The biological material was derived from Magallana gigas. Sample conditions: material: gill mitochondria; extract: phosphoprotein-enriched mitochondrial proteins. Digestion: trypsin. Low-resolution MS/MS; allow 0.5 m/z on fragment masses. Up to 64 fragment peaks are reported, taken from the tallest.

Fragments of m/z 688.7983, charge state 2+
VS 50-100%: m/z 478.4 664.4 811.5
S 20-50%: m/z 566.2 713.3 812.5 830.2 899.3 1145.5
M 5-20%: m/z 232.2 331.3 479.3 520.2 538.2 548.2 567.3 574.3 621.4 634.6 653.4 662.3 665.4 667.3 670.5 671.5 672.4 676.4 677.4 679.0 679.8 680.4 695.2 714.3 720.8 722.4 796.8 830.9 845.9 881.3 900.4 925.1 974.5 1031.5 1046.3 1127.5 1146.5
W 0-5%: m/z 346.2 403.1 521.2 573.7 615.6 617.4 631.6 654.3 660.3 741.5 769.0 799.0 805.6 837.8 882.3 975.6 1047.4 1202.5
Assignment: DDDGYFWFVGR
Posterior probability: 99%
Lower-ranked matches: none in contention
Precursor error: -0.9 ppm
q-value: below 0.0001
Protein: medium-chain acyl-CoA ligase (CGI_10011159, K1R6H8)
Position in protein: 356-366
Species: Magallana gigas
Precursor neutral mass: 1375.582 Da
Stretches of unproven order: none
Peaks accounted for: y6 811.5; y5 664.4; y4 478.4; b5 566.2; b7 899.3; y6 13C 812.5; b6 713.3; b9 1145.5; y5 13C 665.4; p-H2O++ 679.8; b7 13C 900.4; a5 538.2; b8 1046.3; y8 1031.5; y2 232.2; y3 331.3; b5-H2O 548.2; y7 974.5; b7-H2O 881.3; y4 13C 479.3; b5 13C 567.3; b6 13C 714.3; b9-H2O 1127.5; b6-H2O 695.2; b8 13C 1047.4; b4 403.1; y7 13C 975.6; b10 1202.5; b7-H2O 13C 882.3; b3 346.2